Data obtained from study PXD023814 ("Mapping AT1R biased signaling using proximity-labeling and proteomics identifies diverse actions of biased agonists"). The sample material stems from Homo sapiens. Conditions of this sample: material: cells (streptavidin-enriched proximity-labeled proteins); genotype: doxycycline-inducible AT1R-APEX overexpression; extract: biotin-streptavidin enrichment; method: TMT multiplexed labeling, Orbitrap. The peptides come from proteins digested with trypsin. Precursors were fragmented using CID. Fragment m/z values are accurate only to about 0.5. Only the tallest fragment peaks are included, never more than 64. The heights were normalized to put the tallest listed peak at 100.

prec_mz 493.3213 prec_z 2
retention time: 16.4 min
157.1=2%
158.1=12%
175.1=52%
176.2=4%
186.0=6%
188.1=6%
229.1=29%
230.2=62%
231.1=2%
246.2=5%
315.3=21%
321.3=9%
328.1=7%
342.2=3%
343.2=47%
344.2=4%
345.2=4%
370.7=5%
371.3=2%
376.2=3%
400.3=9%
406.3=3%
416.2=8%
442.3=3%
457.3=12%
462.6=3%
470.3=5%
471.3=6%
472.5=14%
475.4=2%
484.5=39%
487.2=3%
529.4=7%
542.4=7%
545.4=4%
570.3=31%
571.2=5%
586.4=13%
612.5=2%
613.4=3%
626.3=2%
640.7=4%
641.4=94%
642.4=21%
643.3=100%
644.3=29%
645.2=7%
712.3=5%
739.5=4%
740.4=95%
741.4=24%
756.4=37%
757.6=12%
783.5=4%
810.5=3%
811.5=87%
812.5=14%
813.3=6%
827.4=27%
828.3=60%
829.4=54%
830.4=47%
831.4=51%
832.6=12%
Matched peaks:
ion	m/z
y1 +R	175.1
y2 +A	246.2
y3 +V	345.2
y4 +A	416.2
y5 +L	529.4
y6 +G	586.4
y7 +G	643.3
b1 +[TMT6plex]-L	343.2
b2 +G	400.3
b3 +G	457.3
b4 +L	570.3
b5 +A	641.4
b6 +V	740.4
b7 +A	811.5
y1-H2O	157.1
y1-NH3	158.1
y2-NH3	229.1
y3-NH3	328.1
y7-NH3	626.3
a1	315.3
a5	613.4
a7	783.5
p-H2O++	484.5
b4 isotope	571.2
b5 isotope	642.4
y7 isotope	644.3
b6 isotope	741.4
b7 isotope	812.5
Ranking:
1) [TMT6plex]-LGGLAVAR (99%)
PTMs: a TMT 6/10/11-plex tag on the N-terminus
Chemical formula: C41[13C]4H81N12[15N]O11
Calculated mass: 984.6283 Da
Explained intensity: 61%
Taxon: Homo sapiens
Order taken from the database: none